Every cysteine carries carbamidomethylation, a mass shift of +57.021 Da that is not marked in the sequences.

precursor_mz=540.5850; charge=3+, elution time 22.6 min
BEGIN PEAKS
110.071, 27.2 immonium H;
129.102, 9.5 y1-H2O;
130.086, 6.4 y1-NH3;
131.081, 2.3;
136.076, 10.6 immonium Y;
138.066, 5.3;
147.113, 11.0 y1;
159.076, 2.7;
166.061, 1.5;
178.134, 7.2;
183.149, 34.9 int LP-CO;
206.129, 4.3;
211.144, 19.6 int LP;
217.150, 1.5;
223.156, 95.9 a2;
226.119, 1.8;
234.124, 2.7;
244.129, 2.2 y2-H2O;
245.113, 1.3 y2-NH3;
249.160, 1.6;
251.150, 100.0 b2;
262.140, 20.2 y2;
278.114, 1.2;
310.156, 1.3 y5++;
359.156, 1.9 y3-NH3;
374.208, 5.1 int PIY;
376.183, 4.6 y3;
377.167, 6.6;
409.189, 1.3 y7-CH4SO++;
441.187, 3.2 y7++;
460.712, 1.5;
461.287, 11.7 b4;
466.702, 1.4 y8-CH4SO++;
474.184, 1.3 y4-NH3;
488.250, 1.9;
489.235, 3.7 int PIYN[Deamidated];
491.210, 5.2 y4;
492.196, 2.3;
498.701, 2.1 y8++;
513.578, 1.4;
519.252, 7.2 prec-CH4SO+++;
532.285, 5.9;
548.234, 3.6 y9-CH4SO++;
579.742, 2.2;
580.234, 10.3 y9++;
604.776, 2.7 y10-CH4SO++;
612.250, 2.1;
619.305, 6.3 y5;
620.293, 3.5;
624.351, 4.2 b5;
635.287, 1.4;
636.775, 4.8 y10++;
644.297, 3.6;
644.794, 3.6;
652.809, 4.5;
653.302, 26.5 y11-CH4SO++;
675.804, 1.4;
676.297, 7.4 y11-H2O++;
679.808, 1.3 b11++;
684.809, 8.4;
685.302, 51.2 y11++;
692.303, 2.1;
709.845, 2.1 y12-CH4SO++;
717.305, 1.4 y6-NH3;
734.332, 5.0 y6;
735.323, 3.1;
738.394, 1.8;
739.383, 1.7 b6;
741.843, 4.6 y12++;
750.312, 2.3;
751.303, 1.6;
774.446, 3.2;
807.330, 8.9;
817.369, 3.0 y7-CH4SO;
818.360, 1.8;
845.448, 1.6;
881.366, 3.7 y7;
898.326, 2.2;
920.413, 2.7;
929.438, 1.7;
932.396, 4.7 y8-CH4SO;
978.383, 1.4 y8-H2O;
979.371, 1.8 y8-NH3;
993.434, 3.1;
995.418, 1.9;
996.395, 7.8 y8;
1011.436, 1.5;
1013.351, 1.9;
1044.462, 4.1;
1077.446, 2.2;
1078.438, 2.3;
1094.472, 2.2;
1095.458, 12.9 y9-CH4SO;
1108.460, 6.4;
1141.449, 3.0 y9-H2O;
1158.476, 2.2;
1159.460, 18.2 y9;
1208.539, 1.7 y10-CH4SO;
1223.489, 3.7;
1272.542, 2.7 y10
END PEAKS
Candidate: HLPIYN[Deamidated]M[Oxidation]DKDNDK (99%)
Precursor mass error: +2.1 ppm; Bond coverage: 12 of 12; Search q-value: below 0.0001; Neutral mass: 1618.733 Da; Order not shown by the fragments: none

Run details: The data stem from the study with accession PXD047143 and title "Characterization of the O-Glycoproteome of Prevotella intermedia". Taxonomy: Prevotella intermedia ATCC 25611 = DSM 20706. Experimental condition: strain: ATCC 25611. The proteins were cleaved with trypsin. Note that the instrument was Orbitrap Fusion Lumos.